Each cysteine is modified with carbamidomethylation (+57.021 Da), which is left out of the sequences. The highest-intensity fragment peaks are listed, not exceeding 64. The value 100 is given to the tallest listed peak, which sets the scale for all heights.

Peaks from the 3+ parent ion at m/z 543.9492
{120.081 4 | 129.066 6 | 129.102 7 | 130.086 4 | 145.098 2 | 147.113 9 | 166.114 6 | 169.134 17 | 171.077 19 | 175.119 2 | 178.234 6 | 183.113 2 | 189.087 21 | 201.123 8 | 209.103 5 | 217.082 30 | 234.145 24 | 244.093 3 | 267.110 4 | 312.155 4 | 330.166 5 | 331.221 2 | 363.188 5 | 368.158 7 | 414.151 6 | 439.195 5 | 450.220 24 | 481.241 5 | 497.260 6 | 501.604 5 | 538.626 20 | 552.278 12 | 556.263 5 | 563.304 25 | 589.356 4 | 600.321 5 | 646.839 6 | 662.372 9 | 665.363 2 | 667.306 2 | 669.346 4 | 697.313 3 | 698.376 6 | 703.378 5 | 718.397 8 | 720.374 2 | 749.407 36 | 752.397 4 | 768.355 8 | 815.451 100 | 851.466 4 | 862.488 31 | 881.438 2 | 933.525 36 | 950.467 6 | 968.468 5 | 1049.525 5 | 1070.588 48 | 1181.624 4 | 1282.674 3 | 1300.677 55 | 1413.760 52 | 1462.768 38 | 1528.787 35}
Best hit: TDITEHALSVLSESK - 0.99
Mods: none
Formula: C69H116N18O27
Calculated mass: 1628.8257 Da
Precursor mass error: +0.0 ppm
Explained intensity: 64%
Bonds covered: 14 of 14
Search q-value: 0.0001
Species: Trichoplusia ni
Precursor neutral mass: 1628.826 Da
Peak assignments: y12 at 1300.677, y13 at 1413.760, y10 at 1070.588, y9 at 933.525, y7 at 749.407, y14 at 1528.787, y8 at 862.488, b2 at 217.082, y5 at 563.304, y2 at 234.145, y4 at 450.220, a2 at 189.087, y1 at 147.113, y6 at 662.372, int(LS) at 201.123, b7 at 768.355, y1-H2O at 129.102, int(TEH) at 368.158, b9-H2O at 950.467, y13-H2O++ at 698.376, b3 at 330.166, b10-H2O at 1049.525, b9 at 968.468, int(TEHA) at 439.195, int(HA) at 209.103, int(ITEH) at 481.241, y11++ at 600.321, y3 at 363.188, y1-NH3 at 130.086, int(EH) at 267.110, y11-H2O at 1181.624, b3-H2O at 312.155, y12-H2O at 1282.674, b6 at 697.313, b8 at 881.438, int(LS-H2O) at 183.113

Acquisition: Species listed for the study: Spodoptera frugiperda and Trichoplusia ni. Digestion of the proteins employed trypsin. Charge deconvolution was applied to those fragments whose charge was readable.